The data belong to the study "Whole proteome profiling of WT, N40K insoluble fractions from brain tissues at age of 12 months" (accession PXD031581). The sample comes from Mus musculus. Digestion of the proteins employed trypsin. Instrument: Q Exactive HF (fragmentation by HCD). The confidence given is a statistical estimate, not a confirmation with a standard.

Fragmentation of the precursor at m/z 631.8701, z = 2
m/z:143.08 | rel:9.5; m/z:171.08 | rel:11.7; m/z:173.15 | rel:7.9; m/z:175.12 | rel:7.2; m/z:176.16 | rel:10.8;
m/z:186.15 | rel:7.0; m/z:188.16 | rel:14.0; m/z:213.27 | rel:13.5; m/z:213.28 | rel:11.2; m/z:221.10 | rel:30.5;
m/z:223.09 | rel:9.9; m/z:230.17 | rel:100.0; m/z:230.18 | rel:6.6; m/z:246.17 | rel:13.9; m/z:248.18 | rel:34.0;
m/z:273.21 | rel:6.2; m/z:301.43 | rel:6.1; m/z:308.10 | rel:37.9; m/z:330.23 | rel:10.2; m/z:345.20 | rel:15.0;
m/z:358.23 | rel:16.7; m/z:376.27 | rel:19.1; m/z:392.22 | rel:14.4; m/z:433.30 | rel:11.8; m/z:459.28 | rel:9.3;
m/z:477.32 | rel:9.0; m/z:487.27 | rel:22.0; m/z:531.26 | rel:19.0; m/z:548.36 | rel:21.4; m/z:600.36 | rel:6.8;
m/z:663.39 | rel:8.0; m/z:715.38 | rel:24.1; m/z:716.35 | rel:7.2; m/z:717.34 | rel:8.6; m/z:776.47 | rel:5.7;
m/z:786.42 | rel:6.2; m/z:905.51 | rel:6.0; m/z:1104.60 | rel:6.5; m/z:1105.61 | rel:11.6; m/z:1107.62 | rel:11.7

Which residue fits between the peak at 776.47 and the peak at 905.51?
Measured gap 129.04 versus residue mass 129.04: a match to glutamate (E).

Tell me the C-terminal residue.
That is lysine (K).

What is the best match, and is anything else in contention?
(tmt)-QELDATK(tmt)
P(correct): 99%

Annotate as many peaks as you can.
y(1) +K(tmt) = 376.27, y(2) +T = 477.32, y(3) +A = 548.36, y(4) +D = 663.39, y(5) +L = 776.47, y(6) +E = 905.51, b(1) +(tmt)-Q = 358.23, b(2) +E = 487.27, b(3) +L = 600.36, b(4) +D = 715.38, b(5) +A = 786.42, a(1) = 330.23, a(2) = 459.28, cleaved tag = 230.17

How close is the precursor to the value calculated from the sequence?
m/z (calc) = 631.8715; error = -2.1 ppm.

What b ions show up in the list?
b1, b2, b3, b4 and b5.

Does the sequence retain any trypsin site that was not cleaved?
No.

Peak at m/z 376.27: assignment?
What appears at m/z 376.27 is y(1), namely the last residue (K), charge 1+.